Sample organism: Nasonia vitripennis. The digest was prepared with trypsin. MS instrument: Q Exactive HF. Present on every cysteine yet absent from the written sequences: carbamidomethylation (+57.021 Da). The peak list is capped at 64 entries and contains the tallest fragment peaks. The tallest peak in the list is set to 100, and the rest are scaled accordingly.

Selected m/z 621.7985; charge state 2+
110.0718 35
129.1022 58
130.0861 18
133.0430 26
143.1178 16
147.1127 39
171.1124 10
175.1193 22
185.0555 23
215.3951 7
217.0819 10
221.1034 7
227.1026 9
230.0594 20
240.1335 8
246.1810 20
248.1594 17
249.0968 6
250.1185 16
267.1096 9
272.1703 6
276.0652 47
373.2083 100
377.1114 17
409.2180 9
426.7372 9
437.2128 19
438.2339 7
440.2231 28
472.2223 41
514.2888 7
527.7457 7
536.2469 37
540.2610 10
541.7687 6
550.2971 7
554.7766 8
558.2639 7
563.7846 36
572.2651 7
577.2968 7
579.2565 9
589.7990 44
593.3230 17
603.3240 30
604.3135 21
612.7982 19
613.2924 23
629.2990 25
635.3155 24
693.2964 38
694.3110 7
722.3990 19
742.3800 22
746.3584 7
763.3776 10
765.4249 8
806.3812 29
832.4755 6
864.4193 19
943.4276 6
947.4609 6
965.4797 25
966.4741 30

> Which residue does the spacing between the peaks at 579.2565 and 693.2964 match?
Delta = 114.0399; match: asparagine (N) (residue mass 114.0429).

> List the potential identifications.
VAEHINEM[Oxidation]QR (99%)

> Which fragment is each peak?
110.0718 → immonium H
143.1178 → a2
171.1124 → b2
175.1193 → y1
409.2180 → a4
437.2128 → b4
440.2231 → y7-CH4SO++
472.2223 → y7++
527.7457 → y8-H2O++
540.2610 → y9-CH4SO++
550.2971 → b5
572.2651 → y9++
579.2565 → y4
589.7990 → prec-CH4SO++
612.7982 → prec-H2O++
629.2990 → y5-CH4SO
693.2964 → y5
742.3800 → y6-CH4SO
806.3812 → y6
Probable co-eluting peptide: CDTTQVCQTK (2+), giving y1 147.1127, y2 248.1594, b2 276.0652, b3 377.1114, y4 536.2469, y5 635.3155, y6 763.3776, y7 864.4193